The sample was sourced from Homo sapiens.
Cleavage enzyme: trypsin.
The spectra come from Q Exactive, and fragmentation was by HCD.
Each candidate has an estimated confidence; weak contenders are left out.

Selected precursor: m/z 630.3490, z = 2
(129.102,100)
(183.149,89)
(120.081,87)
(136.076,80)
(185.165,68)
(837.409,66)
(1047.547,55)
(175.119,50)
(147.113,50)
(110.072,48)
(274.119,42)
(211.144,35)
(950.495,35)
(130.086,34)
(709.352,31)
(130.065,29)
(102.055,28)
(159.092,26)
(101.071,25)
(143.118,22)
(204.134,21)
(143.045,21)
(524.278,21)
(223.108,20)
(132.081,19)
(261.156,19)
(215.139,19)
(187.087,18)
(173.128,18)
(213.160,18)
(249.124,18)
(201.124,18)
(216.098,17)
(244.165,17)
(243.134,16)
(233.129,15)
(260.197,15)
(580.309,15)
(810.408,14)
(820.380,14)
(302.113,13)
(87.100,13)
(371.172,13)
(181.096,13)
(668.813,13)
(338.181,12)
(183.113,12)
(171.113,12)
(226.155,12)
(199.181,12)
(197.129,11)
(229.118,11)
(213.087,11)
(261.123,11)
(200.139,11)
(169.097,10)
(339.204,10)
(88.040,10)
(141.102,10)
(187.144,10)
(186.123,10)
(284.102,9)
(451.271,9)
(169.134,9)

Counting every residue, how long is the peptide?
Residue count: 10.

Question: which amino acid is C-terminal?
The residue is arginine (R).

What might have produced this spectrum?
{"LVPLQEEIYR": "90%"}

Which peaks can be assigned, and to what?
Q immonium: 101.071
E immonium: 102.055
Y immonium: 136.076
y1: 175.119
a2: 185.165
b2: 213.160
y2: 338.181
internal PLQ: 339.204
y3: 451.271
y8^2: 524.278
y4: 580.309
y5: 709.352
y6-NH3: 820.380
y6: 837.409
y7: 950.495
y8: 1047.547